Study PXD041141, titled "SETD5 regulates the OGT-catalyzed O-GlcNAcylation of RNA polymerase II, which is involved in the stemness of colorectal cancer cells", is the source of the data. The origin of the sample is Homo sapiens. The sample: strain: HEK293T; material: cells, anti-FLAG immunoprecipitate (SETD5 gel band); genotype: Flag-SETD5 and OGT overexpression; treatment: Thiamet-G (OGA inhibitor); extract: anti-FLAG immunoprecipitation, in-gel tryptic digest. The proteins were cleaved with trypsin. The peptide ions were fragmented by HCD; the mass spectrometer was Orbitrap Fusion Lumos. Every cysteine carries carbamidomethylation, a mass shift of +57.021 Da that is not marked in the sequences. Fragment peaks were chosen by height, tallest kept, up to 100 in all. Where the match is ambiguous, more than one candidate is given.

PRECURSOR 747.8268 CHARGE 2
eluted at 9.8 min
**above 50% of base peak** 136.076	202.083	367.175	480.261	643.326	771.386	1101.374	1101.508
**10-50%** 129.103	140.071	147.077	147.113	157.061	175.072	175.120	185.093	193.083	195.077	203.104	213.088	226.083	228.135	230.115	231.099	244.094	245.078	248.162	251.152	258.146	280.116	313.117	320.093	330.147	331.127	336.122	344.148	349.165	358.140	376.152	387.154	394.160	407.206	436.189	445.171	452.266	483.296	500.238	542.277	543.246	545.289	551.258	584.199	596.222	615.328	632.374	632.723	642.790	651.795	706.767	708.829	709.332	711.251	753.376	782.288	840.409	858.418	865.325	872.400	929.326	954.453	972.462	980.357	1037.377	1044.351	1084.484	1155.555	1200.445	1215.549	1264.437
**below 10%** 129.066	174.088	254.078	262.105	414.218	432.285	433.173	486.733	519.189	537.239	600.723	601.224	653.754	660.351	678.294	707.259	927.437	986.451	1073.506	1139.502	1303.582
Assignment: TQHLYQSNENSSS, probability 99%
Elemental formula: C60H91N19O26; Monoisotopic mass: 1493.6383 Da; Intensity explained: 54%; Backbone bonds with an ion: 10 of 12; From protein: Histone-lysine N-methyltransferase SETD5 (SETD5, Q9C0A6); Position in protein: 805-817; Peptide ends: one end was not made by the enzyme; Order not fixed by the main ion series: T1-Q2
Fragment matches: Y immonium 136.076; internal-SN-CO 174.088; y2-H2O 175.072; y2 193.083; internal-SN 202.083; b2-NH3 213.088; internal-NE-H2O 226.083; b2 230.115; internal-NE 244.094; internal-HL 251.152; y3-H2O 262.105; y3 280.116; internal-SNE-H2O 313.117; internal-SNE 331.127; b3-H2O 349.165; internal-NEN 358.140; b3 367.175; y4-H2O 376.152; y4 394.160; internal-HLY 414.218; internal-SNEN 445.171; a4 452.266; b4 480.261; b8++ 486.733; internal-QHLY 542.277; b9++ 551.258; a5 615.328; b11-H2O++ 642.790; b5 643.326; b11++ 651.795; y7-NH3 707.259; b6-H2O 753.376; b6 771.386; b7-H2O 840.409; b7 858.418; b8-H2O 954.453; b8 972.462; a9 1073.506; b9-NH3 1084.484; b9 1101.508; b10 1215.549